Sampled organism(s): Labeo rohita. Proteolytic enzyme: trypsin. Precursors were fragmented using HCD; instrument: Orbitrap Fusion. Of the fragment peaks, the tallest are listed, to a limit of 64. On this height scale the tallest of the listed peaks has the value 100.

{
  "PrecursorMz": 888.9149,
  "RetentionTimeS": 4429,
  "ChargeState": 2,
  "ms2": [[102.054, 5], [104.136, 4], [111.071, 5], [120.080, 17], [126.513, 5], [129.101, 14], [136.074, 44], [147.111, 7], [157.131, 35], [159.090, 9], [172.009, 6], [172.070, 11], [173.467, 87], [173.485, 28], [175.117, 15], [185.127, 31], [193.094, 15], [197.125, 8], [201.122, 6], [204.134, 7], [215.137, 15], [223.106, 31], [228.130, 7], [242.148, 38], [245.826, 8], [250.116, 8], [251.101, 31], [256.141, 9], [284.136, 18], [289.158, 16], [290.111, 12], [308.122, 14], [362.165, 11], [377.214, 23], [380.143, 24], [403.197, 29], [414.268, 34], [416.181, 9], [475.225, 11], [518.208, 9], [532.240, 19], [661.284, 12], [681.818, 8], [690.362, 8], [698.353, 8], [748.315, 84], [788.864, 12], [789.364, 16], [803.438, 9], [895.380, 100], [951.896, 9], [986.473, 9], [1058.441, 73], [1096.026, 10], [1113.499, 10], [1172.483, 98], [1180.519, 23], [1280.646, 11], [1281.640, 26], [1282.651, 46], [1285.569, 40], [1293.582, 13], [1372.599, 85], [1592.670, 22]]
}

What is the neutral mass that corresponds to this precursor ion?
1775.815 Da = 2 × (m/z − 1.00728).

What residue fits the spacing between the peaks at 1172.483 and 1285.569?
Between the peaks lies a gap of 113.086, matching leucine or isoleucine (L/I), for which the residue mass is 113.084.

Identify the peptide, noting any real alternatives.
ALGYSLNYFSEENGGR
Probability: 99%

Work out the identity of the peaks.
895.380 = y8, 1172.483 = y10, 1372.599 = y12, 748.315 = y7, 1058.441 = y9, 136.074 = imm. Y, 1285.569 = y11, 242.148 = b3, 157.131 = a2, 185.127 = b2, 223.106 = internal YS-CO, 251.101 = internal YS, 403.197 = y4, 1592.670 = y14, 532.240 = y5, 120.080 = imm. F, 289.158 = y3, 175.117 = y1, 308.122 = internal GYS, 661.284 = y6, 290.111 = internal GYS-H2O, 172.070 = internal NG, 228.130 = internal LN, 201.122 = internal SL, 102.054 = imm. E